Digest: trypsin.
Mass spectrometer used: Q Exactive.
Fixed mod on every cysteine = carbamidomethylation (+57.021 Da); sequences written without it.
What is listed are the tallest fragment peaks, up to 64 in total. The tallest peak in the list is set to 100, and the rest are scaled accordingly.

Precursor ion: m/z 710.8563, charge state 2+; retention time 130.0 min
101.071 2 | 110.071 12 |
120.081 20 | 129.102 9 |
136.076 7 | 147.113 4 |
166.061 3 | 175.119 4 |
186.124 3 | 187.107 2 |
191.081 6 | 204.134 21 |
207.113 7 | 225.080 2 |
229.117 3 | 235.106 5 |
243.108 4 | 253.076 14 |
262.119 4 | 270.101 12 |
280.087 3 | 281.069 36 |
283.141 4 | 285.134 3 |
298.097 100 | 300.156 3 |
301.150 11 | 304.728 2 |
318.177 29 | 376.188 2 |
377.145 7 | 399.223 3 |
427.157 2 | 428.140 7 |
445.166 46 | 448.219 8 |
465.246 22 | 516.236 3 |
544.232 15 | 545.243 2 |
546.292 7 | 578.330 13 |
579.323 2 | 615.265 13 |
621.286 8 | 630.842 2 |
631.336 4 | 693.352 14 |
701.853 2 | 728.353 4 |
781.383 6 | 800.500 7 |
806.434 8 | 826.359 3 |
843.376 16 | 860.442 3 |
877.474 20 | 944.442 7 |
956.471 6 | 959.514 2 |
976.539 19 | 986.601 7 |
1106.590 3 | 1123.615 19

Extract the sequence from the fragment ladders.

With m/z 710.8563 and charge 2+, the precursor has a neutral mass of 1419.698 Da.

y ions, from the C-terminus, starting at water plus a proton (19.018):
y1 147.113: +128.095 = K
y2 204.134: +57.021 = G
y3 318.177: +114.043 = N
y4 465.246: +147.069 = F
y5 578.330: +113.084 = L/I
y6 693.352: +115.022 = D
y7 806.434: +113.082 = L/I
y8 877.474: +71.040 = A
y9 976.539: +99.065 = V
y10 1123.615: +147.076 = F
Whole peptide (MH+) minus the last y ion: 297.09 = tentatively C(+57.02) + H, order unknown

b ladder, starting at 1.007 for a proton, read from the N-terminus:
b2 298.097: +297.090 = tentatively C(+57.02) + H, order unknown
b3 445.166: +147.069 = F
b4 544.232: +99.066 = V
b5 615.265: +71.033 = A
b6 728.353: +113.088 = L/I
b7 843.376: +115.023 = D
b8 956.471: +113.095 = L/I

From these steps alone: {297.090}FVALDLFNGK. L = Leu or Ile.

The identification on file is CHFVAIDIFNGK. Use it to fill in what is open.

Gap 297.090 -> C(cam)H (297.090)
The whole peptide comes to 1419.697 Da, against 1419.698 measured.

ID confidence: 99%
Peak labels:
- b2, 298.097
- b3, 445.166
- y3, 318.177
- y4, 465.246
- y2, 204.134
- y8, 877.474
- Imm-F, 120.081
- y10, 1123.615
- y9, 976.539
- b7, 843.376
- b4, 544.232
- y6, 693.352
- y5, 578.330
- b5, 615.265
- a2, 270.101
- Imm-H, 110.071
- y3-17, 301.150
- y1-18, 129.102
- y7, 806.434
- y4-17, 448.219
- b8, 956.471
- int FN, 262.119
- b6, 728.353
- y1, 147.113
- int HF, 285.134
- int AID, 300.156
- int VAID, 399.223
- y10-17, 1106.590
- a4, 516.236
- b2-18, 280.087
- y2-18, 186.124
- int ID, 229.117
- y8-17, 860.442
- b3-18, 427.157
- y11(2+), 630.842
- y9-17, 959.514
- int DIF, 376.188
- y2-17, 187.107
- precursor-18(2+), 701.853